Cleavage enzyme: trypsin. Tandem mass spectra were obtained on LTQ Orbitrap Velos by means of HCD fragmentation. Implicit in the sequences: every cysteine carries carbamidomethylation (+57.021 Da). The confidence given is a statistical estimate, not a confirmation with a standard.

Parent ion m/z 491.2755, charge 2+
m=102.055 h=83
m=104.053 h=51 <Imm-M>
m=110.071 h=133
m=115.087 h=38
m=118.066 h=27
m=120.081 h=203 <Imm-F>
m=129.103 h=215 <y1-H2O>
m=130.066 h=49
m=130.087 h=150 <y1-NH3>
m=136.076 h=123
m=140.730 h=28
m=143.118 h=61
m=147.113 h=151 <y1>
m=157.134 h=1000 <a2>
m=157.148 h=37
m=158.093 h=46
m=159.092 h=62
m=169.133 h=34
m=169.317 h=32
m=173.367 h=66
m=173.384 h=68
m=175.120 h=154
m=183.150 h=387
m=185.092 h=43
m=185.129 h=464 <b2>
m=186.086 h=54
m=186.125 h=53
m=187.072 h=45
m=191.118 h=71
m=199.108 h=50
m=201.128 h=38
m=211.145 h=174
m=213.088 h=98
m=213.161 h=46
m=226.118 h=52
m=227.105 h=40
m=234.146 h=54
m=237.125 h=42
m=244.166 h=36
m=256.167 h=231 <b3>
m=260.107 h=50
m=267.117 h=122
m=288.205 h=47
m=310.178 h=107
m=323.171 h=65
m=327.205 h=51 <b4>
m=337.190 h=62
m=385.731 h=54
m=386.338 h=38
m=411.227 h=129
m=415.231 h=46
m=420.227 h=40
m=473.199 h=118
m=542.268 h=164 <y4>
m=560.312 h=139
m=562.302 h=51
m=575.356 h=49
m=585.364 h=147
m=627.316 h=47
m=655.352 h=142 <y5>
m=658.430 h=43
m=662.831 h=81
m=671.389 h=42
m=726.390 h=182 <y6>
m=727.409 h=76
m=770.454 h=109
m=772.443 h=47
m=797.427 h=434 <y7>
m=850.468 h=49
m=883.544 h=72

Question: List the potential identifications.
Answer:
1. ALAALM[Oxidation]TFK (prob. 99%)

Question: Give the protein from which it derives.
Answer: Glutamate dehydrogenase (A0A8R1W312), residues 142 to 150.

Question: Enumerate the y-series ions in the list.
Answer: y1, y4, y5, y6 and y7.